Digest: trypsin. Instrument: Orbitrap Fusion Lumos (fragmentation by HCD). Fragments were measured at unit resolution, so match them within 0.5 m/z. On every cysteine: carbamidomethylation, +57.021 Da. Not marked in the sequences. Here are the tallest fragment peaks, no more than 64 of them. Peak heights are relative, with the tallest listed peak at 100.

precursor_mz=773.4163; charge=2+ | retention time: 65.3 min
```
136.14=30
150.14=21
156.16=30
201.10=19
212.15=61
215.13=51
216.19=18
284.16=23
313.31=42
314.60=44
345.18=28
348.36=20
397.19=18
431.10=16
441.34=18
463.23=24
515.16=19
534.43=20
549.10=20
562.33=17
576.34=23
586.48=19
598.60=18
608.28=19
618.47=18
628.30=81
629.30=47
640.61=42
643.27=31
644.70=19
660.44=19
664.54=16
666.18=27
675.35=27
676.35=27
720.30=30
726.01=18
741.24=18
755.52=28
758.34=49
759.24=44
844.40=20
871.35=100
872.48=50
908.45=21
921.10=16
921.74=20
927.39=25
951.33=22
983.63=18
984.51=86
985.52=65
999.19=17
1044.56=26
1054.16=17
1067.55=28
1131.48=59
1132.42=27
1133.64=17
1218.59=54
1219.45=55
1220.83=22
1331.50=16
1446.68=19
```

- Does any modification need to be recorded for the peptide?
  Yes, report a heavy SILAC label on K15.

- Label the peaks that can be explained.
  212.15 is y2, 215.13 is b2, 397.19 is b4-H2O, 562.33 is b5, 643.27 is y7, 675.35 is b6, 758.34 is y8, 871.35 is y9, 872.48 is y9 iso1, 984.51 is y10, 985.52 is y10 iso1, 1131.48 is y11, 1132.42 is y11 iso1, 1218.59 is y12, 1446.68 is y14

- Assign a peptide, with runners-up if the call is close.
  1. VDLSFLIDGSSSIGK(+8.01) [firm]

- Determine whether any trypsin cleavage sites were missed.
  Missed cleavages: none.

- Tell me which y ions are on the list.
  y2, y7, y8, y9, y10, y11, y12 and y14.

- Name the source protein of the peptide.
  Vitrin (VIT, A0A8D1BXA4), residues 270 to 284; number of other genes with the same peptide: 3.